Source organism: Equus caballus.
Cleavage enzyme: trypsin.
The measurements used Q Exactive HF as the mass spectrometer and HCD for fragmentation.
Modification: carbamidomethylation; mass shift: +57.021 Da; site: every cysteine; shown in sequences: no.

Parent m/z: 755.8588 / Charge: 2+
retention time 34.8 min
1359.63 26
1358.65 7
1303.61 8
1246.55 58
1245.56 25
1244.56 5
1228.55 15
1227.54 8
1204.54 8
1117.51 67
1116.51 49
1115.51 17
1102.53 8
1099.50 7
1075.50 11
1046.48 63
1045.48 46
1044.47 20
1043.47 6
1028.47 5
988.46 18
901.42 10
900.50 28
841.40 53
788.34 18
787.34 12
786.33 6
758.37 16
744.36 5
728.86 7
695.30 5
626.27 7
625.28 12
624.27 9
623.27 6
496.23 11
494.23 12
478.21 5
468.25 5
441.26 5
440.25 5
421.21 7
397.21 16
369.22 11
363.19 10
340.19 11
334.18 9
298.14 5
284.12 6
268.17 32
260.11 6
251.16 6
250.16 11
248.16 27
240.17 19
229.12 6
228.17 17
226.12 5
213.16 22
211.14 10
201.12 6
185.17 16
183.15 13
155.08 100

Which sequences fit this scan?
1. GPLEAGSLYEMDTK 0.99

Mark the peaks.
155.08 b2; 240.17 a3; 248.16 y2; 250.16 b3-H2O; 268.17 b3; 340.19 internal PLE; 363.19 y3; 369.22 a4; 397.21 b4; 421.21 internal GSLY; 440.25 a5; 468.25 b5; 494.23 y4; 623.27 y5; 786.33 y6; 1043.47 y9